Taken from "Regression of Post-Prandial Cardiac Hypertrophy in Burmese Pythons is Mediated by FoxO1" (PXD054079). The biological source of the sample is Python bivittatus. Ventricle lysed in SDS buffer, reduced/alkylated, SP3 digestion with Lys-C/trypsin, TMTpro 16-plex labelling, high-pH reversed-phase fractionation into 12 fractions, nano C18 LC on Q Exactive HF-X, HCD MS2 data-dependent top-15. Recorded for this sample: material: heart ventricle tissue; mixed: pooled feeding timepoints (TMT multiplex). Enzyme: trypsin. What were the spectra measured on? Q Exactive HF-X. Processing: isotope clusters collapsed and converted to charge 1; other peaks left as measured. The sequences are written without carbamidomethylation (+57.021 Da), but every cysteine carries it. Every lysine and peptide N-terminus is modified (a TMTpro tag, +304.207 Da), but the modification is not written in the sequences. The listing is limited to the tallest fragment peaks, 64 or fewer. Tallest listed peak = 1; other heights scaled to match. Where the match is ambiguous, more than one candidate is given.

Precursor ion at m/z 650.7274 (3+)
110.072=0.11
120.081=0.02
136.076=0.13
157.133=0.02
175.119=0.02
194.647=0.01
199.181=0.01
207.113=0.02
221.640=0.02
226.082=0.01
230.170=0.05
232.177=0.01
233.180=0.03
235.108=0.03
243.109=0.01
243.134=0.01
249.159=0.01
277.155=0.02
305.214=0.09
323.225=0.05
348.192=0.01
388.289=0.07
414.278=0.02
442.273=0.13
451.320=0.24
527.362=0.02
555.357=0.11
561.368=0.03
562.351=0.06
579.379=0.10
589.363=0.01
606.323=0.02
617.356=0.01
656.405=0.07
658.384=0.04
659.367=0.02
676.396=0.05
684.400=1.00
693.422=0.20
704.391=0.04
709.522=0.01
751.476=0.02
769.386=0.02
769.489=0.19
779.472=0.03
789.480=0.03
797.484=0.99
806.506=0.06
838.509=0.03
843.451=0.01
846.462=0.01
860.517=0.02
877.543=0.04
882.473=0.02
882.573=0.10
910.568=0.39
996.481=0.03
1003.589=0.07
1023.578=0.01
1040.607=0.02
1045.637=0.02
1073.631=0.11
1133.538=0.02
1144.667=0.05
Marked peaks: 684.400 = b(3), 797.484 = b(4), 910.568 = b(5), 451.320 = y(1), 693.422 = y(3), 769.489 = a(4), 442.273 = b(1), 136.076 = imm Y, 555.357 = b(2), 110.072 = imm H, 1073.631 = b(6), 579.379 = y(2), 882.573 = a(5), 305.214 = whole tag, 656.405 = a(3), 806.506 = y(4), 562.351 = y(2)-NH3, 676.396 = y(3)-NH3, 1144.667 = b(7), 877.543 = y(5), 779.472 = b(4)-H2O, 789.480 = y(4)-NH3, 561.368 = y(2)-H2O, 235.108 = internal YA, 1045.637 = a(6), 277.155 = internal IY, 527.362 = a(2), 1040.607 = y(6), 414.278 = a(1), 207.113 = internal YA-CO, 221.640 = b(1)++, 860.517 = y(5)-NH3, 348.192 = internal IYA, 243.109 = internal NQ, 243.134 = internal LE, 249.159 = internal IY-CO, 1023.578 = y(6)-NH3
Putative peptide: HLEIIYAINQK
Conf.: almost certain, 99%
PTMs: only the fixed ones
Molecular formula: C78[13C]14H150N18[15N]4O23
Calculated mass: 1949.1595 Da
Precursor mass error: +0.4 ppm
Explained intensity: 87%
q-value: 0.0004
Order not shown by the fragments: none